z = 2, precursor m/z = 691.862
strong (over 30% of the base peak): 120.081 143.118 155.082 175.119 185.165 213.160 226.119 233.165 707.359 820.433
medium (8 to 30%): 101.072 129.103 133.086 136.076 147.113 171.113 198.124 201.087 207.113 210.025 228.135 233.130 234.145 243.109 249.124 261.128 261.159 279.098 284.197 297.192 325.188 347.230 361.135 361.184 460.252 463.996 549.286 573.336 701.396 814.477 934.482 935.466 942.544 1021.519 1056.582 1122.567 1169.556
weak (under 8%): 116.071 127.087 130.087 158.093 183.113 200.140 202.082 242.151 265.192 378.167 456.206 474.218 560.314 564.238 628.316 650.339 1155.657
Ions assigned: y1 = 147.113, y2 = 234.145, y3 = 347.230, y5 = 549.286, y6 = 650.339, y7 = 707.359, y8 = 820.433, y9 = 934.482, y10 = 1021.519, y11 = 1122.567, b2 = 261.159, y1-H2O = 129.103, y1-NH3 = 130.087, a2 = 233.165, internal-GTSD = 361.135, imm F = 120.081
Call: IFTSNLGTSDISK [confident, 99%]
Molecular formula: C60H99N15O22
Monoisotopic mass: 1381.7089 Da
Share of listed intensity explained: 37%
Backbone bonds with an ion: 10 of 12
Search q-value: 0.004
Protein: ATP-dependent Clp protease ATP-binding subunit ClpC1 (clpC1, A0R574)
Position in protein: 663-675
Measured neutral mass: 1381.709 Da
Stretches of unproven order: I1-F2, S9-D10

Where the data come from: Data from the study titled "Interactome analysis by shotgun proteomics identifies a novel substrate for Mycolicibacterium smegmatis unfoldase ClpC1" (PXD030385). Taxon: Mycolicibacterium smegmatis MC2 155. Interactome of the ClpC1 unfoldase in Mycolicibacterium smegmatis was profiled by co-immunoprecipitation of FLAG-tagged ClpC1 constructs and LC-MS/MS. Constructs were wild type, a Walker B trap mutant, the N-terminal domain only and the core without the N-terminal domain, with an empty-vector control, in biological triplicates. Recorded for this sample: strain: MC2155; treatment: anti-FLAG co-immunoprecipitation. The digest was prepared with trypsin. Measured on Q Exactive.